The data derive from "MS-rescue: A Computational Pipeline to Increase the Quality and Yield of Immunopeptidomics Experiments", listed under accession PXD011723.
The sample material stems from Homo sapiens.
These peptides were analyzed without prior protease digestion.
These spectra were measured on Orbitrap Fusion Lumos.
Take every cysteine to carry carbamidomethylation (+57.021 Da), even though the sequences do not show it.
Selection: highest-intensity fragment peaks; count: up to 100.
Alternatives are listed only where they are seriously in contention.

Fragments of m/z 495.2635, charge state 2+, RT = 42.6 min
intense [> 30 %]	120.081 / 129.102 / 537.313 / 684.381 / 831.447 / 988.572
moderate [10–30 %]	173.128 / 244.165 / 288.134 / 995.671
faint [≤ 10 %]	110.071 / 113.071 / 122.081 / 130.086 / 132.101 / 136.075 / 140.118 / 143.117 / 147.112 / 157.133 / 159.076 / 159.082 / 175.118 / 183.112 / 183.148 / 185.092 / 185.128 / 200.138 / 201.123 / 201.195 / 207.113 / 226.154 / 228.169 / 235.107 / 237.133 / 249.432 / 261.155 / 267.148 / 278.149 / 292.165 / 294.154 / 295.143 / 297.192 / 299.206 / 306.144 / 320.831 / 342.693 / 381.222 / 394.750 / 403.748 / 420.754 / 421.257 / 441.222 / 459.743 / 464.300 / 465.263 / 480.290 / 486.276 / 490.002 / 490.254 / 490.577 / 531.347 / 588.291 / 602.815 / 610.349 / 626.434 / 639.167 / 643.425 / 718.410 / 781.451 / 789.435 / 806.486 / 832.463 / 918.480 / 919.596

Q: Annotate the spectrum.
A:
y6	684.381
y1-H2O	129.102
y5	537.313
y7	831.447
imm(F)	120.081
y2	244.165
b3-H2O	288.134
int(FGVH)	441.222
y2-H2O	226.154
b2	159.076
y3	381.222
int(GVH)	294.154
y8 2+	459.743
y8	918.480
y1	147.112
imm(H)	110.071
y6 2+	342.693
b3	306.144
y4	480.290
y1-NH3	130.086
a3	278.149

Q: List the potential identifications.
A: ASFFGVHPK
ID confidence: 99%

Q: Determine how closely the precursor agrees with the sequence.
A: Compared with the calculated m/z (495.2638), the error amounts to -0.6 ppm.